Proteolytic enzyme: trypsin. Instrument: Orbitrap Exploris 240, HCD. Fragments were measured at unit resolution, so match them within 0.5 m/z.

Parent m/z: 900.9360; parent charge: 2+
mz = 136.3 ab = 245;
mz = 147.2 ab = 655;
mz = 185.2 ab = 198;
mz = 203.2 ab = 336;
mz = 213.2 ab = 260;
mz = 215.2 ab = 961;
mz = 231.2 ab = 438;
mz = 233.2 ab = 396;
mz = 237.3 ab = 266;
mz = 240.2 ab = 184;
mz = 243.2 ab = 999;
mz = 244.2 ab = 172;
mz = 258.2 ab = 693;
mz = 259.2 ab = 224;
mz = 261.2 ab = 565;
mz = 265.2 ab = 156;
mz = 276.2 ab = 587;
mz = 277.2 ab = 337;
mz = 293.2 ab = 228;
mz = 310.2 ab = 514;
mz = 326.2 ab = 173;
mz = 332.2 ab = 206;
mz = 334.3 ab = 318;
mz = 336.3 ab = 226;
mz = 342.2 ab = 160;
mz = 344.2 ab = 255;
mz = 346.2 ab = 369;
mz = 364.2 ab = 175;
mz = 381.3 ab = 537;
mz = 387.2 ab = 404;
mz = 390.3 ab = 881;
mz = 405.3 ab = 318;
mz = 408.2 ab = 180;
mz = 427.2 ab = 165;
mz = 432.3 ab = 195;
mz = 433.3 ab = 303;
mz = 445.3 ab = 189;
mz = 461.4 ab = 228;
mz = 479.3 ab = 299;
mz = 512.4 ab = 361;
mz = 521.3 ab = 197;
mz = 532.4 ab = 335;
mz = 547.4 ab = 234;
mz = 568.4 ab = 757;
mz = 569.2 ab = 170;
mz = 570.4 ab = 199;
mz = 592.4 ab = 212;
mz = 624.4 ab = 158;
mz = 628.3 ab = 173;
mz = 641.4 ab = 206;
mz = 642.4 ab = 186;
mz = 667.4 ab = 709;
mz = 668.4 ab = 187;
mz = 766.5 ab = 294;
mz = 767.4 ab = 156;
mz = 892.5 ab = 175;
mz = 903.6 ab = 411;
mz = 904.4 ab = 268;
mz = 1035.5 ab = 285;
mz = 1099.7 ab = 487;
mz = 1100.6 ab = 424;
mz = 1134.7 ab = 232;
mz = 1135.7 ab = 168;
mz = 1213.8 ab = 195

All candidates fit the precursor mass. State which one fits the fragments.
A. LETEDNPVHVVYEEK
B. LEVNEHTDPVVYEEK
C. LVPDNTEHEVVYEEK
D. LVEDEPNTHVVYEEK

A: LETEDNPVHVVYEEK.

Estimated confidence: confident, 99%
What each peak is:
- 136.3: Y immonium
- 147.2: y1
- 215.2: a2
- 243.2: b2
- 276.2: y2
- 326.2: b3-H2O
- 344.2: b3
- 405.3: y3
- 445.3: a4
- 568.4: y4
- 569.2: y4 isotope
- 570.4: b5-H2O
- 667.4: y5
- 668.4: y5 isotope
- 766.5: y6
- 767.4: y6 isotope
- 903.6: y7
- 904.4: y7 isotope
- 1035.5: b9
- 1099.7: y9
- 1100.6: y9 isotope
- 1134.7: b10
- 1135.7: b10 isotope
- 1213.8: y10